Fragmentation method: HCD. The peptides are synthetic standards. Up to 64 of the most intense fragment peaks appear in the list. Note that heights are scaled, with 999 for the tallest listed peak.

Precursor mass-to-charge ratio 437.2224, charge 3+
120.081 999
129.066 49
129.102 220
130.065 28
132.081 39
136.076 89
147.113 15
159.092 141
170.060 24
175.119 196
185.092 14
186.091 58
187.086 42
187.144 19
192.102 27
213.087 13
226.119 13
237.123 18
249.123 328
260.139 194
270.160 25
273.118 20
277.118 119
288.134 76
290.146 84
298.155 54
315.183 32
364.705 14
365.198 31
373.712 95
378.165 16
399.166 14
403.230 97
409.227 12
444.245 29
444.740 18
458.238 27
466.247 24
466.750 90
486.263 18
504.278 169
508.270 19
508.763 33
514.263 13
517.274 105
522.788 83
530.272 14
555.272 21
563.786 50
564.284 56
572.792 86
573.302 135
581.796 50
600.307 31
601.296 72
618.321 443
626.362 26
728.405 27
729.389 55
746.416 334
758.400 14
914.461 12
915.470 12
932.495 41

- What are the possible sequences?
  FETWKNTLDR
Conf.: 0.99

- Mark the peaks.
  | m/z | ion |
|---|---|
| 120.08 | F immonium |
| 618.32 | y5 |
| 746.42 | y6 |
| 249.12 | a2 |
| 175.12 | y1 |
| 260.14 | TW-CO internal |
| 504.28 | y4 |
| 159.09 | W immonium |
| 277.12 | b2 |
| 517.27 | y8²⁺ |
| 403.23 | y3 |
| 373.71 | y6²⁺ |
| 466.75 | y7²⁺ |
| 572.79 | y9-H2O²⁺ |
| 290.15 | y2 |
| 288.13 | TW internal |
| 601.30 | y5-NH3 |
| 729.39 | y6-NH3 |
| 581.80 | y9²⁺ |
| 932.50 | y7 |
| 508.76 | y8-NH3²⁺ |
| 315.18 | WK internal |
| 600.31 | y5-H2O |
| 365.20 | y6-NH3²⁺ |
| 458.24 | y7-NH3²⁺ |
| 728.41 | y6-H2O |
| 273.12 | y2-NH3 |
| 508.27 | y8-H2O²⁺ |
| 486.26 | y4-H2O |
| 378.17 | b3 |
| 530.27 | TWKN internal |
| 364.71 | y6-H2O²⁺ |
| 915.47 | y7-NH3 |

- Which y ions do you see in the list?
  y1, y2, y3, y4, y5, y6, y7, y8 and y9.

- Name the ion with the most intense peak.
  Assignment for m/z 120.081: F immonium, i.e. the immonium ion of phenylalanine.

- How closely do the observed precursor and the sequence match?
  Taking 437.2227 as the calculated m/z, the error equals -0.7 ppm.

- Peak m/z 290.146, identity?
  The peak at m/z 290.146 comes from y2, that is, the last 2 residues (DR), charge 1+.